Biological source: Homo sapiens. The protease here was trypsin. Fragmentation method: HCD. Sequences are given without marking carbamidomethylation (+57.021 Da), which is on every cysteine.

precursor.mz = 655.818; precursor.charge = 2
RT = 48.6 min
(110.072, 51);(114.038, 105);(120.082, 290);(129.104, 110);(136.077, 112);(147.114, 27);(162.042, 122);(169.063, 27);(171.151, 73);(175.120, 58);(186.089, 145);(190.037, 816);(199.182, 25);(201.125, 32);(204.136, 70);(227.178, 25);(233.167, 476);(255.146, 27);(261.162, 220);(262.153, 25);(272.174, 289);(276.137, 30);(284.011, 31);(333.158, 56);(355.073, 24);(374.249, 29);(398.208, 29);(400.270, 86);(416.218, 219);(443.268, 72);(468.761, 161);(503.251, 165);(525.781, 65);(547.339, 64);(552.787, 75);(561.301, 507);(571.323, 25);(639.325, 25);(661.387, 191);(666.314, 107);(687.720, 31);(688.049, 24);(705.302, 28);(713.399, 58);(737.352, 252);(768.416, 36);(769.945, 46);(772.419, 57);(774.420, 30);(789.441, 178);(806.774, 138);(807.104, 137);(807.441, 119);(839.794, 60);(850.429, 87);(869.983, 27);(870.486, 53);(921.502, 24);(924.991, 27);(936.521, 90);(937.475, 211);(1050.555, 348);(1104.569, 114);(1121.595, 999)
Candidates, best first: {"(ac)-M(ox)ANFQNFKPR": 0.90}
Modifications: acetylation on the N-terminus and oxidation on M1; Chemical formula: C58H87N17O16S; Cleavages seen: 9 of 9; Organism: Homo sapiens; Measured neutral mass: 1309.621 Da; Residues whose order the peaks leave open: none
Marked peaks:
* 175.120 = y1
* 272.174 = y2
* 400.270 = y3
* 547.339 = y4
* 661.387 = y5
* 789.441 = y6
* 936.521 = y7
* 468.761 = y7++
* 1050.555 = y8
* 525.781 = y8++
* 1121.595 = y9
* 561.301 = y9++
* 255.146 = y2-NH3
* 772.419 = y6-NH3
* 1104.569 = y9-NH3
* 552.787 = y9-NH3++
* 186.089 = internal-AN
* 276.137 = internal-FQ
* 333.158 = internal-ANF
* 120.082 = immonium F